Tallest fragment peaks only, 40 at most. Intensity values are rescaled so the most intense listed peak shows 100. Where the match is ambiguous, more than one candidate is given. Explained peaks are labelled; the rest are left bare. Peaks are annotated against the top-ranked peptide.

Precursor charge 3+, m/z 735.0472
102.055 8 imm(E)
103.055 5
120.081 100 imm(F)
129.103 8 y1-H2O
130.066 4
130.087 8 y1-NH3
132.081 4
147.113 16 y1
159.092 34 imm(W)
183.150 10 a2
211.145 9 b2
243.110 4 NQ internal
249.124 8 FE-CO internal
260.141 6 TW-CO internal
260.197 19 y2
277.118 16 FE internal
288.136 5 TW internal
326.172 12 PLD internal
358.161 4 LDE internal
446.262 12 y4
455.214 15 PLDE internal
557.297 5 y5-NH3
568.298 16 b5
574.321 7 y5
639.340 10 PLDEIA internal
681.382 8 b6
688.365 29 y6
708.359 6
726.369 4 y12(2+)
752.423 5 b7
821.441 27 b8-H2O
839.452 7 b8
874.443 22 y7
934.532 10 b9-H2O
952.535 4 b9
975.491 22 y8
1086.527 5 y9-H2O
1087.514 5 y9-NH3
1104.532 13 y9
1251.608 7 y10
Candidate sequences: {"LPLDEIASIFETWNQGELK": 0.99}
Formula: C101H155N23O32
Observed mass: 2202.120 Da

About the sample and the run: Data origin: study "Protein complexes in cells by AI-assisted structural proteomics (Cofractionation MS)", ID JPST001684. Sample from Bacillus subtilis subsp. subtilis str. 168. Digestion of the proteins employed trypsin. Source instrument: Q Exactive.